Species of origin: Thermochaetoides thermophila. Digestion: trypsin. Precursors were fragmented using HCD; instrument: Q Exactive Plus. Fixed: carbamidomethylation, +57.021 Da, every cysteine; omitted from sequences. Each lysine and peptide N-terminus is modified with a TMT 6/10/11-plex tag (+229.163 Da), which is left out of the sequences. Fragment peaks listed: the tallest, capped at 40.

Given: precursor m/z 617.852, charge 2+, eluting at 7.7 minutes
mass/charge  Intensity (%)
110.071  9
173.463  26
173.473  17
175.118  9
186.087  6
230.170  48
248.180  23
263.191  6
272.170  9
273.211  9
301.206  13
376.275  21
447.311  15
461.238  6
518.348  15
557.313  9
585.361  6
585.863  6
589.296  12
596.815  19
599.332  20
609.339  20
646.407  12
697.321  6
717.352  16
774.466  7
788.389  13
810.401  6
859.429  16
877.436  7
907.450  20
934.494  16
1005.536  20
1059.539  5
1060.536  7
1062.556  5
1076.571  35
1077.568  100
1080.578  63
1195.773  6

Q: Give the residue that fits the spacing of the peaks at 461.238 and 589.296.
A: The gap equals 128.058 and corresponds to glutamine (Q), which has a residue mass of 128.059.

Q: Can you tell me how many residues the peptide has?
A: It contains 7 residues.

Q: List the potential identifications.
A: ACQQAAK (prob. 99%)

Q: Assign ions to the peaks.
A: 230.170 [cleaved tag]; 273.211 [a1]; 301.206 [b1]; 376.275 [y1]; 447.311 [y2]; 461.238 [b2]; 518.348 [y3]; 589.296 [b3]; 609.339 [parent-NH3++]; 646.407 [y4]; 717.352 [b4]; 774.466 [y5]; 788.389 [b5]; 859.429 [b6]; 934.494 [y6]

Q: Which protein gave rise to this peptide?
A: CHCH domain-containing protein (CTHT_0013090, G0S1C3, Chaetomium thermophilum), residues 154 to 160.

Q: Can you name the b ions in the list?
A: b1, b2, b3, b4, b5 and b6.

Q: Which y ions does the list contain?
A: y1, y2, y3, y4, y5 and y6.